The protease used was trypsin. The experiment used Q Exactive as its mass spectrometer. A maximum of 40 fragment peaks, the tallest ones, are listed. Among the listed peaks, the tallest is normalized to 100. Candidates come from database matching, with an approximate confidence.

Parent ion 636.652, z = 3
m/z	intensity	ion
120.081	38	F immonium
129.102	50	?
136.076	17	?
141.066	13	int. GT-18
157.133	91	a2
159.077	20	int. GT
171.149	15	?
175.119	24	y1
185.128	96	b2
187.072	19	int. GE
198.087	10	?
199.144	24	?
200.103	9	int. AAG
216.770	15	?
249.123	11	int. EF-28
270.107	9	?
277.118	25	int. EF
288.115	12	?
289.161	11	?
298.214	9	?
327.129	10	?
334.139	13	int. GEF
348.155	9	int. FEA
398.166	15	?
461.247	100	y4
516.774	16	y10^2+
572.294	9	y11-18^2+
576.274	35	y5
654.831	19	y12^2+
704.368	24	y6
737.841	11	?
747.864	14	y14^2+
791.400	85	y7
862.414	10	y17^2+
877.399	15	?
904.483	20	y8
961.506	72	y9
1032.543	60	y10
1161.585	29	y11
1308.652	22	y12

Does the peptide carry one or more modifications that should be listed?
No reportable modification.

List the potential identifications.
* IAAGTGEFEAGISKDGQTR (0.99)

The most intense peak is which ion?
m/z 461.247 is labelled y4, which refers to the last 4 residues (GQTR), charge 1+.

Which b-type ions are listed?
b2.

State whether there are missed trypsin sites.
The peptide has 1, after K14.

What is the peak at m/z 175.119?
The ion y1 accounts for m/z 175.119: the last residue (R), charge 1+.